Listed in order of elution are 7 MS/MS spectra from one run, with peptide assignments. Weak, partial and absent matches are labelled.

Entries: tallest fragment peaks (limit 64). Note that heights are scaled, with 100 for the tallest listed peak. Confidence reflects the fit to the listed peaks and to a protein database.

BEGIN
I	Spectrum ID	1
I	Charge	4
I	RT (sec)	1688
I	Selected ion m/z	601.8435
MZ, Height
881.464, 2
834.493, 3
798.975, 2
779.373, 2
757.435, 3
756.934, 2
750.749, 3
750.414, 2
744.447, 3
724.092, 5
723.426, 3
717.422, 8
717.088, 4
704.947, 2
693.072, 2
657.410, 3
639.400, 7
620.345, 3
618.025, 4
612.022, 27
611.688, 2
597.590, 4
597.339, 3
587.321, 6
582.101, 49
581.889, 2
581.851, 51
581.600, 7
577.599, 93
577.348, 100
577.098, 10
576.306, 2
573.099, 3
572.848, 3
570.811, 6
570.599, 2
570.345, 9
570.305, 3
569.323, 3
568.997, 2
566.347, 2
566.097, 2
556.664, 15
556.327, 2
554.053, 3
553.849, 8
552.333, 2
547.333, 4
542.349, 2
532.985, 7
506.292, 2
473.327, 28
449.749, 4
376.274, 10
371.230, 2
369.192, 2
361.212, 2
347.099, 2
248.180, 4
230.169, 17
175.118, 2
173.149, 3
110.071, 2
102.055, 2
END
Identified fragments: [(376.27, "y1 +K(tmt)"), (473.33, "y2 +P"), (369.19, "y4^2 +PS(ph)"), (449.75, "b6^2"), (506.29, "b7^2 +L"), (570.81, "b8^2 +E"), (620.35, "b9^2 +V"), (798.98, "b10^2 +K(tmt)"), (532.99, "b10^3"), (834.49, "b11^2 +A"), (556.66, "b11^3"), (542.35, "y3-H3PO4"), (639.40, "y4-H3PO4"), (704.95, "y9-H3PO4^2"), (881.46, "b6-NH3"), (577.35, "p-H3PO4^4"), (597.34, "p-H2O^4"), (597.59, "p-NH3^4"), (657.41, "internal-EVK(tmt)A"), (102.06, "immonium E"), (230.17, "intact tag"), (577.60, "p-H3PO4^4 M+1")]
Best match: (tmt)-TRPNAELEVK(tmt)APS(ph)PK(tmt)
Assignment confidence: near certain, 99%
Molecular formula: C95[13C]12H182N24[15N]3O32P | Bond coverage: 8 of 14 | From protein: La-related protein 4 isoform X1 (larp4ab, A0A8M9PRY7) | Taxon: Danio rerio | Neutral mass: 2403.345 Da

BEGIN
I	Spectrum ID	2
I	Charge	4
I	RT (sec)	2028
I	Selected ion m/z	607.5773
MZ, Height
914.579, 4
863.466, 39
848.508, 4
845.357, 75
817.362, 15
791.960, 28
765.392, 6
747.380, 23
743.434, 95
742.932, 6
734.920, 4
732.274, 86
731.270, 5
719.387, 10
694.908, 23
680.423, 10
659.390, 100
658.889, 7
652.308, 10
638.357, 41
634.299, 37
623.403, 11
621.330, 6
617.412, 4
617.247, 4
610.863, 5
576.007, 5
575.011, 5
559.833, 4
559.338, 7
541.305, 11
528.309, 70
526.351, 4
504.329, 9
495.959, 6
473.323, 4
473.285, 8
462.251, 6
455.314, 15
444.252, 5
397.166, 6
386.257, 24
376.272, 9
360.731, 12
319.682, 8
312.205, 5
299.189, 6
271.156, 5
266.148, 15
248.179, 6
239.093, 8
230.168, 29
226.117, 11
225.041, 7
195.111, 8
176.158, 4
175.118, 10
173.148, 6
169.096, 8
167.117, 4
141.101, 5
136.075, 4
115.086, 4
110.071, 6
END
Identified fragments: [(175.12, "y1 +R"), (444.25, "y4 +PTA"), (541.31, "y5 +P"), (271.16, "y5^2"), (638.36, "y6 +P"), (319.68, "y6^2"), (863.47, "y8 +PQ"), (610.86, "y9^2 +K(tmt)"), (659.39, "y10^2 +P"), (694.91, "y11^2 +A"), (743.43, "y12^2 +P"), (495.96, "y12^3"), (791.96, "y13^2 +P"), (528.31, "y13^3"), (848.51, "y14^2 +L"), (397.17, "b1 +(tmt)-S(ph)"), (617.25, "b3 +YG"), (732.27, "b4 +D"), (845.36, "b5 +L"), (621.33, "y6-NH3"), (734.92, "y12-NH3^2"), (462.25, "b2-H3PO4"), (634.30, "b4-H3PO4"), (747.38, "b5-H3PO4"), (817.36, "a5"), (141.10, "internal-PA-CO"), (167.12, "internal-PP-CO"), (169.10, "internal-PA"), (195.11, "internal-PP"), (226.12, "internal-PQ"), (266.15, "internal-PPA"), (455.31, "internal-PK(tmt)"), (526.35, "internal-APK(tmt)"), (623.40, "internal-PAPK(tmt)"), (680.42, "internal-PK(tmt)PQ"), (136.08, "immonium Y"), (230.17, "intact tag")]
Best match: (tmt)-S(ph)YGDLPPAPK(tmt)PQPPPTAR
Assignment confidence: near certain, 99%
Molecular formula: C102[13C]8H174N25[15N]2O32P | Bond coverage: 13 of 17 | From protein: Afadin isoform X13 (afdna, A0AC58I673) | Taxon: Danio rerio | Neutral mass: 2426.280 Da

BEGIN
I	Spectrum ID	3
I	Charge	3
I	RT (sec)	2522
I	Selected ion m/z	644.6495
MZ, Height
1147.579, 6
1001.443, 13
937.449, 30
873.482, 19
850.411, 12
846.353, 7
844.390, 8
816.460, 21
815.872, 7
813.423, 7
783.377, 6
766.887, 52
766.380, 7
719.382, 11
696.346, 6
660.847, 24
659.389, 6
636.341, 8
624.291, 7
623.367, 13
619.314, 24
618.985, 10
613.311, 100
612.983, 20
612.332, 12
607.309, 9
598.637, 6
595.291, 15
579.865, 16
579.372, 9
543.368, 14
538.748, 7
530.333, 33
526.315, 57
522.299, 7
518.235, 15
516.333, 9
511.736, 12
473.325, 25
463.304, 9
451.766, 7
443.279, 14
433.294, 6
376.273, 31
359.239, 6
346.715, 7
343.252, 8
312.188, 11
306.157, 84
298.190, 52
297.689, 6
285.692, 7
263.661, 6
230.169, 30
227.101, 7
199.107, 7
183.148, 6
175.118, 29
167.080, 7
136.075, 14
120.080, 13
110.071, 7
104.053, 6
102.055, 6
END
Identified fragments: [(175.12, "y1 +R"), (359.24, "y3 +AI"), (522.30, "y4 +Y"), (636.34, "y5 +N"), (783.38, "y6 +M(ox)"), (1001.44, "y8 +SM"), (443.28, "b2 +(tmt)-VN"), (624.29, "b3 +T(ph)"), (619.31, "y5-NH3"), (719.38, "y6-CH4SO"), (937.45, "y8-CH4SO"), (1147.58, "y10-CH4SO"), (526.32, "b3-H3PO4"), (623.37, "b4-H3PO4"), (104.05, "immonium M"), (136.08, "immonium Y"), (230.17, "intact tag")]
Best match: (tmt)-VNT(ph)PPLSMM(ox)NYAIR
Assignment confidence: very likely, 95%
Other possibilities: (tmt)-VNT(ph)PPLSM(ox)MNYAIR (long shot, 5%)
Too few site-determining ions to place the modification firmly.
Molecular formula: C78[13C]4H136N20[15N]O26PS2 | Bond coverage: 8 of 13 | From protein: Msx2-interacting protein (si:ch1073-335m2.2, F1Q618) | Taxon: Danio rerio | Neutral mass: 1930.927 Da

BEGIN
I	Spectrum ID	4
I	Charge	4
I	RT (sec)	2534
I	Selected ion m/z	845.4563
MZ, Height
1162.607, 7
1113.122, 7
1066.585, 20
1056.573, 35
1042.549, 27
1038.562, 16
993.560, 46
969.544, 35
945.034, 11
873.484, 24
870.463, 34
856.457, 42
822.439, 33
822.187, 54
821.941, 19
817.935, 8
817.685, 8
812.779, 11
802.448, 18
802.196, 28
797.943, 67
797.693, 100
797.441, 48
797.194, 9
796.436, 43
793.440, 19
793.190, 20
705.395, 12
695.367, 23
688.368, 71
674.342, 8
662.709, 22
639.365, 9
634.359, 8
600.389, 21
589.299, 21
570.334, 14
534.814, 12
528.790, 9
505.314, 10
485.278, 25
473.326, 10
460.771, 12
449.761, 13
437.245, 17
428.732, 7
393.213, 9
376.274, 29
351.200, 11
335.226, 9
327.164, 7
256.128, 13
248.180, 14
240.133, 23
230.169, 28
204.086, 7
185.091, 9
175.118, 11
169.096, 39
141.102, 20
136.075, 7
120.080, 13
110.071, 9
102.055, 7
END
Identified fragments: [(175.12, "y1 +R"), (674.34, "y6"), (870.46, "y8 +PV"), (1066.59, "y10 +PV"), (1042.55, "y17^2"), (695.37, "y17^3"), (589.30, "b3 +(tmt)-TEE"), (688.37, "b4 +V"), (856.46, "b6 +PA"), (969.54, "b7 +L"), (1056.57, "b8 +S"), (945.03, "y16-H3PO4^2"), (993.56, "y17-H3PO4^2"), (1113.12, "y20-H3PO4^2"), (1038.56, "b8-H2O"), (240.13, "internal-PAA"), (256.13, "internal-SPA"), (327.16, "internal-SPAA"), (102.06, "immonium E"), (230.17, "intact tag")]
Best match: (tmt)-TEEVPALSPAAPPTK(tmt)TPS(ph)PVPVVSPSER
Assignment confidence: likely, 70%
Other possibilities: (tmt)-TEEVPALSPAAPPTK(tmt)T(ph)PSPVPVVSPSER (long shot, 15%)
Too few site-determining ions to place the modification firmly.
From protein: Capping protein, Arp2/3 and myosin-I linker protein 2 isoform X1 (carmil2, A0AC58HU45) | Taxon: Danio rerio | Neutral mass: 3377.796 Da

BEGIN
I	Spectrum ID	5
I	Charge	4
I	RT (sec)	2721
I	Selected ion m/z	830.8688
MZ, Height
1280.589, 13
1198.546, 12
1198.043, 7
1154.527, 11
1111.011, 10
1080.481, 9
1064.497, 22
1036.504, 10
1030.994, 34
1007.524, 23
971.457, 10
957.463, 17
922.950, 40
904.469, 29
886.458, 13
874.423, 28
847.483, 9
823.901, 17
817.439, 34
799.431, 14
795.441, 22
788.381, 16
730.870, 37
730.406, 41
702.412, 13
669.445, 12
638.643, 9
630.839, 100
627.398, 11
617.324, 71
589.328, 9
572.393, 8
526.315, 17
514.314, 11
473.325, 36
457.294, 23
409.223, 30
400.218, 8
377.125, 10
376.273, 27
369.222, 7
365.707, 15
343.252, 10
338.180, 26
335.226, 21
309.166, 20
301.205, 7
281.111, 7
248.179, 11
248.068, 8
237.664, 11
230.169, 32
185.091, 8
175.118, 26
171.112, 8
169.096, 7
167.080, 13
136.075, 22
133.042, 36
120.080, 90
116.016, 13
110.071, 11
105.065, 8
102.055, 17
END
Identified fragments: [(175.12, "y1 +R"), (795.44, "y6"), (1007.52, "y8 +PD"), (630.84, "y10^2 +PR"), (343.25, "b1 +(tmt)-L"), (457.29, "b2 +N"), (617.32, "b3 +C(cam)"), (730.41, "b4 +L"), (817.44, "b5 +S"), (904.47, "b6 +S"), (1064.50, "b7 +C(cam)"), (730.87, "y12-H3PO4^2"), (788.38, "y13-H3PO4^2"), (823.90, "y14-H3PO4^2"), (874.42, "y15-H3PO4^2"), (922.95, "y16-H3PO4^2"), (799.43, "b5-H2O"), (886.46, "b6-H2O"), (1280.59, "b9-H3PO4"), (589.33, "a3"), (702.41, "a4"), (1036.50, "a7"), (248.07, "internal-SC(cam)"), (102.06, "immonium E"), (110.07, "immonium H"), (120.08, "immonium F"), (133.04, "immonium C(cam)"), (230.17, "intact tag")]
Best match: (tmt)-LNC(cam)LSSC(cam)FS(ph)PTADMS(ph)PRPDLLQHER
Assignment confidence: near certain, 99%
Molecular formula: C130[13C]4H217N38[15N]O49P2S3 | Bond coverage: 11 of 24 | From protein: Ankyrin repeat domain-containing protein 11 (ankrd11, A0A8M3AUK7) | Taxon: Danio rerio | Neutral mass: 3319.446 Da

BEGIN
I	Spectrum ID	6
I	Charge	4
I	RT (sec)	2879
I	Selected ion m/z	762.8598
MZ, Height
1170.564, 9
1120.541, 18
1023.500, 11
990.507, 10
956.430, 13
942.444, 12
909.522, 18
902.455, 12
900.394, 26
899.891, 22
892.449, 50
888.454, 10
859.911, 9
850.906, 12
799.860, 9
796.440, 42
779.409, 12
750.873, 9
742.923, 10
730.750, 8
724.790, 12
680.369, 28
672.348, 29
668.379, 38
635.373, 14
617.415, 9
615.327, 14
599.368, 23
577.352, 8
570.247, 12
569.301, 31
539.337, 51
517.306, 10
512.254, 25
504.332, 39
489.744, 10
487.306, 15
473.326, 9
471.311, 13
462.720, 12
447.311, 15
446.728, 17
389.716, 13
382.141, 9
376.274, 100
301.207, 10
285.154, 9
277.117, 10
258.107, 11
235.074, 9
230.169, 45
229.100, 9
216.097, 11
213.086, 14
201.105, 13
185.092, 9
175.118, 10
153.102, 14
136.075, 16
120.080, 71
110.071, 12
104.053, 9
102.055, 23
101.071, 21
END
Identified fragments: [(376.27, "y1 +K(tmt)"), (539.34, "y2 +Y"), (668.38, "y3 +E"), (796.44, "y4 +Q"), (909.52, "y5 +I"), (301.21, "b1 +(tmt)-A"), (615.33, "b5"), (672.35, "b6 +G"), (779.41, "y4-NH3"), (389.72, "y4-H2O^2"), (942.44, "b9-H3PO4"), (382.14, "internal-FSM(ox)"), (101.07, "immonium Q"), (102.06, "immonium E"), (104.05, "immonium M"), (120.08, "immonium F"), (136.08, "immonium Y"), (230.17, "intact tag")]
Best match: (tmt)-AAGGEGSS(ph)NVFSM(ox)FEQSQIQEYK(tmt)
Assignment confidence: toss-up, 45%
Other possibilities: (tmt)-AAGGEGS(ph)SNVFSM(ox)FEQSQIQEYK(tmt) (toss-up, 40%)
Too few site-determining ions to place the modification firmly.
From protein: Myosin regulatory light chain 2, skeletal muscle isoform A (mylpfa, O93409) | Taxon: Danio rerio | Neutral mass: 3047.410 Da

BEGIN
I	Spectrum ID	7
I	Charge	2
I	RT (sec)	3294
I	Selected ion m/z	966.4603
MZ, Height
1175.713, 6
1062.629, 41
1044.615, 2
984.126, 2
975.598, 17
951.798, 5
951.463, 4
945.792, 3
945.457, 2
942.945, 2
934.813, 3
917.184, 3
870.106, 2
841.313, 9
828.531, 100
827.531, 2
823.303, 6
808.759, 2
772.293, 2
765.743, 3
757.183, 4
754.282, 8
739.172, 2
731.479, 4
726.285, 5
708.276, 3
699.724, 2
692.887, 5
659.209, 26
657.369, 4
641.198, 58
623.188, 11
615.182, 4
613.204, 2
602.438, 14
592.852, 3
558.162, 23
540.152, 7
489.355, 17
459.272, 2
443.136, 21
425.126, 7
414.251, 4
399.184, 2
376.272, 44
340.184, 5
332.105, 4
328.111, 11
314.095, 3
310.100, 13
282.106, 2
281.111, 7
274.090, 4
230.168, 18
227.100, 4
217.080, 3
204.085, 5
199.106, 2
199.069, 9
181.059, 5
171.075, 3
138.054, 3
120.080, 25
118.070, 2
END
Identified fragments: [(376.27, "y1 +K(tmt)"), (489.36, "y2 +I"), (602.44, "y3 +L"), (731.48, "y4 +E"), (828.53, "y5 +P"), (975.60, "y6 +F"), (1062.63, "y7 +S"), (1175.71, "y8 +I"), (757.18, "b6"), (1044.62, "y7-H2O"), (199.07, "b2-H3PO4"), (328.11, "b3-H3PO4"), (443.14, "b4-H3PO4"), (558.16, "b5-H3PO4"), (659.21, "b6-H3PO4"), (739.17, "b6-H2O"), (772.29, "b7-H3PO4"), (199.11, "internal-PE-CO"), (217.08, "internal-DT"), (227.10, "internal-PE"), (314.10, "internal-DDT-H2O"), (332.11, "internal-DDT"), (340.18, "internal-PEL"), (120.08, "immonium F"), (230.17, "intact tag")]
Best match: (ac)-SS(ph)EDDTISFPELIK(tmt)
Assignment confidence: likely, 65%
Other possibilities: (ac)-S(ph)SEDDTISFPELIK(tmt) (long shot, 35%)
Too few site-determining ions to place the modification firmly.
From protein: Thymidine phosphorylase (tymp, A0A8M3B8W2) | Taxon: Danio rerio | Neutral mass: 1930.906 Da

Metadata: Sample species: Danio rerio. The sample: material: liver; extract: IMAC phosphopeptide enrichment; tmt mix: wild type and elovl6 knockout livers. Proteins were cut into peptides with trypsin. MS instrument: Q Exactive Plus | fragmentation: HCD.